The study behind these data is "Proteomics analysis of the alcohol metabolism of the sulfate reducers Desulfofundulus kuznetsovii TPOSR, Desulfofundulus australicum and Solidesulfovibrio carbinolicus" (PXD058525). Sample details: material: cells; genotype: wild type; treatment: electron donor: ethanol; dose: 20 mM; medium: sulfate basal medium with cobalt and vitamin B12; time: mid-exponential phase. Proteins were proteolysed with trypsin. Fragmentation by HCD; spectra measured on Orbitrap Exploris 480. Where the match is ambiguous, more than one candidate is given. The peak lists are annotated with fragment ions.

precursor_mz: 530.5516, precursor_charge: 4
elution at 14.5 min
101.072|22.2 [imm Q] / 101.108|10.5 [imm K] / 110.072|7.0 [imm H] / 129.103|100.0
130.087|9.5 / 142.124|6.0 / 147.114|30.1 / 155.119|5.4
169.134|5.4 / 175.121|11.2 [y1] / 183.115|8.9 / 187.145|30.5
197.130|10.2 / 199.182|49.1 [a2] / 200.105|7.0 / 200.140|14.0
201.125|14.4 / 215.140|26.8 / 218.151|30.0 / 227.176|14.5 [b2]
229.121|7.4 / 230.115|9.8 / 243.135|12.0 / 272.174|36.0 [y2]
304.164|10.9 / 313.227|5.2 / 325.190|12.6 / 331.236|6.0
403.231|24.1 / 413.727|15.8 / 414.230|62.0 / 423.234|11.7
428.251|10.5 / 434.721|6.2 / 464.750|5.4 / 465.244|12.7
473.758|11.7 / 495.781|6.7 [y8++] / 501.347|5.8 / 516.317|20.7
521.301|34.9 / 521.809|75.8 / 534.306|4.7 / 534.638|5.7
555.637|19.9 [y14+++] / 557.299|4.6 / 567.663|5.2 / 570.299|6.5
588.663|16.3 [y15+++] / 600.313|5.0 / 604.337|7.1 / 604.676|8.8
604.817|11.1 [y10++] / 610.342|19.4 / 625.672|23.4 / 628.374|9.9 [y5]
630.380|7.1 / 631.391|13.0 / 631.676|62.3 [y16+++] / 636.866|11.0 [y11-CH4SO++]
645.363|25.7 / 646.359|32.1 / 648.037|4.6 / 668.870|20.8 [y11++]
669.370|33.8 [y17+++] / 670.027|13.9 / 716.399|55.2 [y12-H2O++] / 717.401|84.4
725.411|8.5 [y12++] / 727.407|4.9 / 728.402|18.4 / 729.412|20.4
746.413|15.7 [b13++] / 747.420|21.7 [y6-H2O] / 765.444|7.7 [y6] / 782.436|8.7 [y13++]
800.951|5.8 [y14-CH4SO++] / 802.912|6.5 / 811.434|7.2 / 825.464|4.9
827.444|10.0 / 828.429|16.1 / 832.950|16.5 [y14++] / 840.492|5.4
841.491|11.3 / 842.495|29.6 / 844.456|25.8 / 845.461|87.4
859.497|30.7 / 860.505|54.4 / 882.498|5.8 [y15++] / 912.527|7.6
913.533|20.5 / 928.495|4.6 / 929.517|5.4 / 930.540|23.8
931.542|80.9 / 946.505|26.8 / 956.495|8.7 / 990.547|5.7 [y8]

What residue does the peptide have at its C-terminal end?
Arginine [R].

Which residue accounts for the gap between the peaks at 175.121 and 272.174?
A difference of 97.053 is observed; it matches proline (P), residue mass 97.053.

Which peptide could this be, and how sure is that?
LLEVTNIKAM[+15.9949]PQHVKEPR
Confidence: 0.99
Probably mixed in: KALDEGLIAK [z=2] - 147.114 y1, 200.140 b2, 218.151 y2, 313.227 b3, 331.236 y3, 428.251 b4, 501.347 y5, 557.299 b5, 727.407 b7, 840.492 b8